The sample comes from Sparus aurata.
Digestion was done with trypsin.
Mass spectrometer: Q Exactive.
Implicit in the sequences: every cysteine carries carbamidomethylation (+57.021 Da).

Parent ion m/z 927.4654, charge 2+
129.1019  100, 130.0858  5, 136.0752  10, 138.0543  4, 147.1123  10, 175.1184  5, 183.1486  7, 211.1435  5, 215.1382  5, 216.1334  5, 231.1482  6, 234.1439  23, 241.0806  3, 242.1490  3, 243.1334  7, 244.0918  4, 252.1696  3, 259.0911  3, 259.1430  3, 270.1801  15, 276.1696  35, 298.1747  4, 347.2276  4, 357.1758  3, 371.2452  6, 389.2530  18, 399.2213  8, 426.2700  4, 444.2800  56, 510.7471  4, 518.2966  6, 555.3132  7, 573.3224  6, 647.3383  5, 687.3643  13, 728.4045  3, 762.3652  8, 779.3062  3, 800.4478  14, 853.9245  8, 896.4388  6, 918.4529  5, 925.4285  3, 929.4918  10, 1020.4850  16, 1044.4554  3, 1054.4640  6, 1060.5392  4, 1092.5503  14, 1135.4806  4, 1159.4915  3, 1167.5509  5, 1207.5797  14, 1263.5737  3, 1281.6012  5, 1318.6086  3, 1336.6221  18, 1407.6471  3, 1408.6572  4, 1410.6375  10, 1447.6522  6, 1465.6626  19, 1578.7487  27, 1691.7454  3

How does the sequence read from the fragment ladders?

With a charge of 2+, the precursor at m/z 927.4654 amounts to 1852.916 Da as a neutral molecule.

y ions: C-terminus first, starting mass water plus a proton (19.018):
y1 147.1123: +128.0945 = K
y2 234.1439: +87.0316 = S
y3 347.2276: +113.0837 = L/I
y4 444.2800: +97.0524 = P
y5 573.3224: +129.0424 = E
y6 687.3643: +114.0419 = N
y7 800.4478: +113.0835 = L/I
y8 929.4918: +129.0440 = E
y9 1092.5503: +163.0585 = Y
y10 1207.5797: +115.0294 = D
y11 1336.6221: +129.0424 = E
y12 1465.6626: +129.0405 = E
y13 1578.7487: +113.0861 = L/I
Delta (MH+ - last y): 275.17 = a mass that would fit F + K

Take a proton (1.007) as the start and read the b series from the N-terminus:
b2 276.1696: +275.1623 = a mass that would fit F + K
b3 389.2530: +113.0834 = L/I
b4 518.2966: +129.0436 = E
b5 647.3383: +129.0417 = E
b6 762.3652: +115.0269 = D
b7 925.4285: +163.0633 = Y
b8 1054.4640: +129.0355 = E
b9 1167.5509: +113.0869 = L/I
b10 1281.6012: +114.0503 = N
b11 1410.6375: +129.0363 = E

Reading, N- to C-terminus: {275.1623}LEEDYELNEPLSK (unresolved stretches are given as masses). Mass does not tell L from I, so L stands for either.

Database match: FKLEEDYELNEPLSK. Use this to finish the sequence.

275.1623: FK, 275.163 by calculation
Calculated mass 1852.909 Da; observed 1852.916 Da.

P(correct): 99%
Fragment matches:
* 129.10 = y1-H2O+
* 444.28 = y4+
* 276.17 = b2+
* 1578.75 = y13+
* 234.14 = y2+
* 1465.66 = y12+
* 389.25 = b3+
* 1336.62 = y11+
* 800.45 = y7+
* 1092.55 = y9+
* 1207.58 = y10+
* 687.36 = y6+
* 1410.64 = b11+
* 147.11 = y1+
* 929.49 = y8+
* 136.08 = Imm-Y
* 762.37 = b6+
* 853.92 = y14++
* 243.13 = int. LE
* 183.15 = int. PL-CO
* 555.31 = y5-H2O+
* 371.25 = b3-H2O+
* 573.32 = y5+
* 1447.65 = y12-H2O+
* 1054.46 = b8+
* 518.30 = b4+
* 216.13 = y2-H2O+
* 215.14 = int. LE-CO
* 647.34 = b5+
* 130.09 = y1-NH3+
* 211.14 = int. PL
* 918.45 = p-H2O++
* 1167.55 = b9+
* 1281.60 = b10+
* 347.23 = y3+
* 298.17 = int. PLS
* 426.27 = y4-H2O+
* 244.09 = int. NE
* 357.18 = int. ELN
* 925.43 = b7+
* 259.09 = int. EE
* 1263.57 = b10-H2O+
* 1318.61 = y11-H2O+
* 259.14 = b2-NH3+
* 241.08 = int. EE-H2O